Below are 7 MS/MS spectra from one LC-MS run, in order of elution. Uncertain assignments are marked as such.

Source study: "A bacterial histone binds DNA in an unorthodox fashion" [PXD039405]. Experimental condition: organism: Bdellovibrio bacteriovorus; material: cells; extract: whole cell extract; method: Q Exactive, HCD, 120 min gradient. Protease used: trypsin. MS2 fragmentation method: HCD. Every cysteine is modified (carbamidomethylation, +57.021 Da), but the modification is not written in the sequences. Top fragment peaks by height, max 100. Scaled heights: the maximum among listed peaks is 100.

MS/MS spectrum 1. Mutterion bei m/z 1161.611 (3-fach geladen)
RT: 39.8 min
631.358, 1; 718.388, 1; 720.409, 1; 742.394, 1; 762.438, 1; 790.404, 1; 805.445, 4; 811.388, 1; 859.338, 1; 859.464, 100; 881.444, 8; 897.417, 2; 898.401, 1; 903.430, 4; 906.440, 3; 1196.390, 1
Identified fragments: -
Peptide: none found
Measured neutral mass: 3481.811 Da

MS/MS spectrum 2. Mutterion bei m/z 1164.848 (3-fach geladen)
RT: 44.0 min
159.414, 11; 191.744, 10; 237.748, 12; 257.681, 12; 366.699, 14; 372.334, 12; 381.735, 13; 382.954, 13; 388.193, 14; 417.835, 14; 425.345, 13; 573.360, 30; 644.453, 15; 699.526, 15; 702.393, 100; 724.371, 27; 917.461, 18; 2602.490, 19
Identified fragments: -
Peptide: unknown
Measured neutral mass: 3491.522 Da

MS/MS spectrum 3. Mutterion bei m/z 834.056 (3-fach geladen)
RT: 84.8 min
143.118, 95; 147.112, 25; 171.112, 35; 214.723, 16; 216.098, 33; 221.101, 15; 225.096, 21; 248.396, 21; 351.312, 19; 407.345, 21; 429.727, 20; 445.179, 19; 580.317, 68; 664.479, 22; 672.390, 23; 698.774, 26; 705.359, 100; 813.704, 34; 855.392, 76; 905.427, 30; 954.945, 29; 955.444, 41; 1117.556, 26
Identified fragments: -
Peptide: not identified
Measured neutral mass: 2499.146 Da

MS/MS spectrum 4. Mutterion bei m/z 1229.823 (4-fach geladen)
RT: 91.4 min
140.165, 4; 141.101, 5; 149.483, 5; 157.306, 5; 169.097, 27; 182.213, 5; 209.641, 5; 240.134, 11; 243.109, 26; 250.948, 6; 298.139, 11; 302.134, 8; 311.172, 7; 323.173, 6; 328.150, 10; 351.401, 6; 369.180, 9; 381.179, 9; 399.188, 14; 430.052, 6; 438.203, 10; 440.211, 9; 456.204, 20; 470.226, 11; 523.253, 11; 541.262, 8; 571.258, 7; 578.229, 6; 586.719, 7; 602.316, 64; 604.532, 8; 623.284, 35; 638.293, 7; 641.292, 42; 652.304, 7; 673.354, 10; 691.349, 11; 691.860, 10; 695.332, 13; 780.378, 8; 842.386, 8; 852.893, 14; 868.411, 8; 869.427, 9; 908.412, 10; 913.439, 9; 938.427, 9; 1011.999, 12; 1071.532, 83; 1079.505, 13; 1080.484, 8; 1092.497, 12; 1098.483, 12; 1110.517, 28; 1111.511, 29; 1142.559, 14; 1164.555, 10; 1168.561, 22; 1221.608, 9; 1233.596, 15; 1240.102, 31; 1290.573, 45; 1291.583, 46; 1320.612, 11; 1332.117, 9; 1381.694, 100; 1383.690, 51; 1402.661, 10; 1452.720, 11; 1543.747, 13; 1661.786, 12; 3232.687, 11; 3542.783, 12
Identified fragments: -
Peptide: no peptide assigned
Measured neutral mass: 4915.263 Da

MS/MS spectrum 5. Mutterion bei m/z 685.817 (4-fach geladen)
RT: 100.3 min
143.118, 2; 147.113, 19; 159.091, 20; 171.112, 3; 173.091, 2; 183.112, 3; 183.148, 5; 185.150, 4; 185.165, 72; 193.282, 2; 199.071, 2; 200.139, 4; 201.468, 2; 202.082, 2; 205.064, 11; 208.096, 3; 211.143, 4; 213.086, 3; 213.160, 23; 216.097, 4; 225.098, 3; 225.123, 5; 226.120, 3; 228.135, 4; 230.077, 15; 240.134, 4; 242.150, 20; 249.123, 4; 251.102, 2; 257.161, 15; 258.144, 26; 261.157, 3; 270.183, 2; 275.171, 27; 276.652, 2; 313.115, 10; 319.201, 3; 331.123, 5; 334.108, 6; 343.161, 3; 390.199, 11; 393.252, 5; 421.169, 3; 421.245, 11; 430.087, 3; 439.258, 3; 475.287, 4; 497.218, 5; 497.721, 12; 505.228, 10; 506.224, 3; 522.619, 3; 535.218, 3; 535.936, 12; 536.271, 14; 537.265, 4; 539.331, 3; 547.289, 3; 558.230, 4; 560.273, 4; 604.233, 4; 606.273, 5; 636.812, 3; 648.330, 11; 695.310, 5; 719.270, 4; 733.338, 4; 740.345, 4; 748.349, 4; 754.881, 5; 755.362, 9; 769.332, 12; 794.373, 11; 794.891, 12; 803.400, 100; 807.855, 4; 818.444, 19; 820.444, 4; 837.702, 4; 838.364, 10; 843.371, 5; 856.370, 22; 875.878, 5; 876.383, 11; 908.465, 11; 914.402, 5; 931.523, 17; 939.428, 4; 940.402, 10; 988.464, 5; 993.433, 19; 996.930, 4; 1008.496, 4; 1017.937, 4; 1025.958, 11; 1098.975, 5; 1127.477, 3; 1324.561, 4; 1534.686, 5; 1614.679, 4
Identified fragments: -
Peptide: no reliable match
Measured neutral mass: 2739.239 Da

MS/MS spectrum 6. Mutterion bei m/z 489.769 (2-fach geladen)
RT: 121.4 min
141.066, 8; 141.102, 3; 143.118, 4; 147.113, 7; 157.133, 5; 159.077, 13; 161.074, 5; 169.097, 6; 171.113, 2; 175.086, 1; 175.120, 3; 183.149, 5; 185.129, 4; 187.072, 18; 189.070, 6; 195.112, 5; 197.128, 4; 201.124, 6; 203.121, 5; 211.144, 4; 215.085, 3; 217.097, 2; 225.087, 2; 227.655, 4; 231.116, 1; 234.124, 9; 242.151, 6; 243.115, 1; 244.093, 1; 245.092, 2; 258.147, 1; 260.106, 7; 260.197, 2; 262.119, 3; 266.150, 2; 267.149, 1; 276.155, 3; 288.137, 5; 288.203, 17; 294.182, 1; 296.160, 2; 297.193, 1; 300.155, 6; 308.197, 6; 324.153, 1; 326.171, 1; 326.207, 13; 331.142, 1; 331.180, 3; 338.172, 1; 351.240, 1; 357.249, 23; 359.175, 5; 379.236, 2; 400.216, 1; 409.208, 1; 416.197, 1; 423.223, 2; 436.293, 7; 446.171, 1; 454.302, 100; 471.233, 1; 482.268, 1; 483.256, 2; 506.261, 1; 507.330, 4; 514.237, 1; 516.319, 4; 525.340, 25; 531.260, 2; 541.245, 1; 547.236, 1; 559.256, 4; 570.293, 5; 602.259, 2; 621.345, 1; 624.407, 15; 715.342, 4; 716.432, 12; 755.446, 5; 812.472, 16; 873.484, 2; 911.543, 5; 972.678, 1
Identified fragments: -
Peptide: no peptide assigned
Measured neutral mass: 977.523 Da

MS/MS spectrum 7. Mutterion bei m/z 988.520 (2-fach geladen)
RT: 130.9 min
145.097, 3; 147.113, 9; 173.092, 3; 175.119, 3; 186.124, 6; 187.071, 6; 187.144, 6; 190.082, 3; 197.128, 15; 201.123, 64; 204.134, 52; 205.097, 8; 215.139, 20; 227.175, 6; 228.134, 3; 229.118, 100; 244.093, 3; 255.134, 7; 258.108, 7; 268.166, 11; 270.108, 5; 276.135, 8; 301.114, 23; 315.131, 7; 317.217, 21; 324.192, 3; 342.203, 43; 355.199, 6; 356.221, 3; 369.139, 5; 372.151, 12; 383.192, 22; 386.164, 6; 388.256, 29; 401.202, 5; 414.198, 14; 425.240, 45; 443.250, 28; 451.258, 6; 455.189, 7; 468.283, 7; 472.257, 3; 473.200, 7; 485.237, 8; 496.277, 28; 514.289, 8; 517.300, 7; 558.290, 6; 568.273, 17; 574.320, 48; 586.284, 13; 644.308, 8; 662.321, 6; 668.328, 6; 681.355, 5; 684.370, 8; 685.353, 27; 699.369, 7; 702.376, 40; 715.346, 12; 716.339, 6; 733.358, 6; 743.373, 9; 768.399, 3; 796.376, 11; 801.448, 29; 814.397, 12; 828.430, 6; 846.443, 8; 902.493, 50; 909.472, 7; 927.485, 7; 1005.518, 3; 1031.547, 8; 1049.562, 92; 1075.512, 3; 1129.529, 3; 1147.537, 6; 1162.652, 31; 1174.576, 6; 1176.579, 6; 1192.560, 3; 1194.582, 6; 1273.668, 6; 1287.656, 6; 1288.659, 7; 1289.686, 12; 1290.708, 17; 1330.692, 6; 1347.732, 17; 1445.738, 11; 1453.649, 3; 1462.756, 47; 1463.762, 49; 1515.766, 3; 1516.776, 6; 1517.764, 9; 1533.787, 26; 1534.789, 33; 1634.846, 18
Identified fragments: -
Peptide: not identified
Measured neutral mass: 1975.025 Da